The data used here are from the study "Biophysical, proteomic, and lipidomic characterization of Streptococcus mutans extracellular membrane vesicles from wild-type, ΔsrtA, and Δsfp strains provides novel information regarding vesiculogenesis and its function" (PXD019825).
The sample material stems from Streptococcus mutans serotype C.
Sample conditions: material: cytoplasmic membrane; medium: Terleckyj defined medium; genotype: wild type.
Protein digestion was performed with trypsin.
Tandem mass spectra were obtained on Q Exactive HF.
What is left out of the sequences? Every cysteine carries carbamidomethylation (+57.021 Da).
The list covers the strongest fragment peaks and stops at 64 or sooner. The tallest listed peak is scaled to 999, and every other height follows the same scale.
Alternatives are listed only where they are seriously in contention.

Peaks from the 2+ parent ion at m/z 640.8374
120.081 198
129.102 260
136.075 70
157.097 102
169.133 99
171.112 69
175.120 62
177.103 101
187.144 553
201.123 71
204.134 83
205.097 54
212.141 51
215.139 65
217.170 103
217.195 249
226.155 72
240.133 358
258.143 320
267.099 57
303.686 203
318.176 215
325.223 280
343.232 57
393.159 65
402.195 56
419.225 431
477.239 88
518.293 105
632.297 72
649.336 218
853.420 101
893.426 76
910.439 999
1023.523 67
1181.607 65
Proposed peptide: VGTIGGFMVTNGK (prob. 0.99)
Intensity explained: 77%; Backbone bonds with an ion: 10 of 12; Organism: Streptococcus mutans; Precursor neutral mass: 1279.660 Da; Order not fixed by the main ion series: G6-F7, G12-K13
Fragment annotation:
* 120.08 = imm. F
* 129.10 = a2
* 157.10 = b2
* 171.11 = internal IG
* 177.10 = internal GF-CO
* 187.14 = internal TI-CO
* 201.12 = internal VT
* 204.13 = y2
* 205.10 = internal GF
* 215.14 = internal TI
* 240.13 = b3-H2O
* 258.14 = b3
* 318.18 = y3
* 393.16 = internal GGFM
* 402.20 = y4-NH3
* 419.23 = y4
* 518.29 = y5
* 632.30 = y6-NH3
* 649.34 = y6
* 853.42 = y8
* 893.43 = y9-NH3
* 910.44 = y9
* 1023.52 = y10
* 1181.61 = y12